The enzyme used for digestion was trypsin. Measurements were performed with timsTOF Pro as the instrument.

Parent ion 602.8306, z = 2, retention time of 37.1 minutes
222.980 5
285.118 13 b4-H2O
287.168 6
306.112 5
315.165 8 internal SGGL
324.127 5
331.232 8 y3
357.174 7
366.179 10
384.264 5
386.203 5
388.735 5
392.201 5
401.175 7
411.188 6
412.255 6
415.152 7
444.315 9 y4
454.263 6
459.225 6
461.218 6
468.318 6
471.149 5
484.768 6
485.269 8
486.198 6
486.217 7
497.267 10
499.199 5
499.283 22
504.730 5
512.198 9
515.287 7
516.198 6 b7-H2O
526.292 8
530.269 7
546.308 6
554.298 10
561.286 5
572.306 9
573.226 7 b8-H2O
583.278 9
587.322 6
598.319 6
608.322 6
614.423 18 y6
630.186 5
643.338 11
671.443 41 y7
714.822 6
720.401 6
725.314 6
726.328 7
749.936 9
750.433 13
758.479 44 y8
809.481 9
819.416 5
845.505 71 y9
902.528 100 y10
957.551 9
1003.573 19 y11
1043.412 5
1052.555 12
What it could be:
  GGSTGSSGGLLAIK	99%
Molecular formula: C50H89N15O19 | Calculated monoisotopic mass: 1203.6459 Da | Mass error: +0.6 ppm | Backbone bonds with an ion: 8 of 13 | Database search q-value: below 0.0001 | Precursor neutral mass: 1203.647 Da